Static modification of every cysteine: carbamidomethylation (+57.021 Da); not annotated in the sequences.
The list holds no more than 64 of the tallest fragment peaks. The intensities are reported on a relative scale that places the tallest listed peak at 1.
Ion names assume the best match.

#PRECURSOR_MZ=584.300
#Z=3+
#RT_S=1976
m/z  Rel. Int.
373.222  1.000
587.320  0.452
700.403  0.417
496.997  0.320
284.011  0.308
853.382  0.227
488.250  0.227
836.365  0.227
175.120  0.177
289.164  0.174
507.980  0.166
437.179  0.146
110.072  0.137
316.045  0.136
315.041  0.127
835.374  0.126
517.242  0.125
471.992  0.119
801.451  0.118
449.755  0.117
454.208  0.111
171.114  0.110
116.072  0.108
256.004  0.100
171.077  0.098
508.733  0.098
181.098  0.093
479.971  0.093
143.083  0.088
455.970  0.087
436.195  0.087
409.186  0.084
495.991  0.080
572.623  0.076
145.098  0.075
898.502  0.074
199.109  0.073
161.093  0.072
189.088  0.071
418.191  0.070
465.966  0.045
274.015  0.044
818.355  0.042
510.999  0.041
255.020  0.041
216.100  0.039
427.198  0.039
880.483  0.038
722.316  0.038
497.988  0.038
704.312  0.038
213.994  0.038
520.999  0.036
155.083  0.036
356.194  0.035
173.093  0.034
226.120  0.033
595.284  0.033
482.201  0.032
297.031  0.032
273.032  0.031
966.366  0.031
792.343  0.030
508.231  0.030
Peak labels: y3 at 373.222, y5 at 587.320, y6 at 700.403, b8 at 853.382, y4 at 488.250, b8-NH3 at 836.365, y1 at 175.120, b4-NH3 at 437.179, imm. H at 110.072, b8-H2O at 835.374, b10-H2O^2 at 517.242, y7 at 801.451, y8^2 at 449.755, b4 at 454.208, int(PT-CO) at 171.114, int(ST-H2O) at 171.077, int(PT-H2O) at 181.098, b4-H2O at 436.195, y8 at 898.502, int(PT) at 199.109, int(ST-CO) at 161.093, int(ST) at 189.088, b8-H2O^2 at 418.191, b2 at 216.100, b8^2 at 427.198, b7-NH3 at 722.316, y3-NH3 at 356.194
Best hit: QSTHPSTNPTLVDPTR
Probability correct: 0.99
Other contenders: none close
Mods: none
Matched intensity: 60%
Cleavages seen: 9 of 15
Species: Homo sapiens
Neutral mass: 1749.878 Da
Residues the ladder does not order: Q1-S2, T3-H4, P5-N8, P14-T15

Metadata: Organism: Homo sapiens. Which fragmentation method? HCD.